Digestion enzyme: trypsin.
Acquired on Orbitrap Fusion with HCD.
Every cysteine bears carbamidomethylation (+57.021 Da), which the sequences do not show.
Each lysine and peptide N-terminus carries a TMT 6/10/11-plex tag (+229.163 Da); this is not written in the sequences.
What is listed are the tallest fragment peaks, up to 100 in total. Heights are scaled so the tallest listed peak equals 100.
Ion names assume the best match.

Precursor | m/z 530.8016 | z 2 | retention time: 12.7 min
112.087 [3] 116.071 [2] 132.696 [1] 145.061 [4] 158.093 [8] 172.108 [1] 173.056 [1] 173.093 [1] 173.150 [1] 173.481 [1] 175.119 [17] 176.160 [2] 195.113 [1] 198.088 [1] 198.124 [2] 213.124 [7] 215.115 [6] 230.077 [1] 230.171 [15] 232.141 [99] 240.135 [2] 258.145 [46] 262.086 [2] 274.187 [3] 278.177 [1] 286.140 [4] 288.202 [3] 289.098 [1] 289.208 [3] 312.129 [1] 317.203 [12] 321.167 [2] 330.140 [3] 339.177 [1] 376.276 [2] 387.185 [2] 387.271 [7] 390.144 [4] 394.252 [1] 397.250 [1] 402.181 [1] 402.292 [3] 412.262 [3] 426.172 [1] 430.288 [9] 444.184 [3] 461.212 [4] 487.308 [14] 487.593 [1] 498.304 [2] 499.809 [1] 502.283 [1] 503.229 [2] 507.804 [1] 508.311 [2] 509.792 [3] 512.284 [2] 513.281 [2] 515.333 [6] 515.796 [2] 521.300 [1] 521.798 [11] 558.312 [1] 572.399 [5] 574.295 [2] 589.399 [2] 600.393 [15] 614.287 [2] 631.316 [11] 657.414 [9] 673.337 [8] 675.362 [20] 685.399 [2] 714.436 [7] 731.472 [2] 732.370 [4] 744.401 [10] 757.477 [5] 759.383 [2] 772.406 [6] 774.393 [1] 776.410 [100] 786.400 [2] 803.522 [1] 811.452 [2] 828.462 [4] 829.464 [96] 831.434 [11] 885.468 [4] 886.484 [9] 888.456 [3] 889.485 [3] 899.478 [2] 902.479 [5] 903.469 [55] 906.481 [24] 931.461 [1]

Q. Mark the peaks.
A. 175.119: y1; 232.141: y2; 461.212: y5; 574.295: y6; 631.316: y7; 744.401: y8; 317.203: b1; 430.288: b2; 487.308: b3; 600.393: b4; 657.414: b5; 714.436: b6; 829.464: b7; 886.484: b8; 158.093: y1-NH3; 215.115: y2-NH3; 330.140: y3-NH3; 444.184: y5-NH3; 614.287: y7-NH3; 811.452: b7-H2O; 289.208: a1; 402.292: a2; 572.399: a4; 521.798: precursor-H2O++; 145.061: int GD-CO; 173.056: int GD; 230.077: int GGD; 112.087: Imm-R-NH3; 230.171: intact tag

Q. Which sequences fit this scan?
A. {"SLGLGGDGR": 0.99}

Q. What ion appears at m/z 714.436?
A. Ion: b6. m/z: 714.436. Corresponds to the first 6 residues (SLGLGG), charge 1+.

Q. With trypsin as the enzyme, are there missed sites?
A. It has none.

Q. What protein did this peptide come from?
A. phosphoglucomutase (alpha-D-glucose-1,6-bisphosphate-dependent) (CHLRE_06g278210v5, A8J8Z1), residues 97 to 105.

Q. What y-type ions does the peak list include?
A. y1, y2, y5, y6, y7 and y8.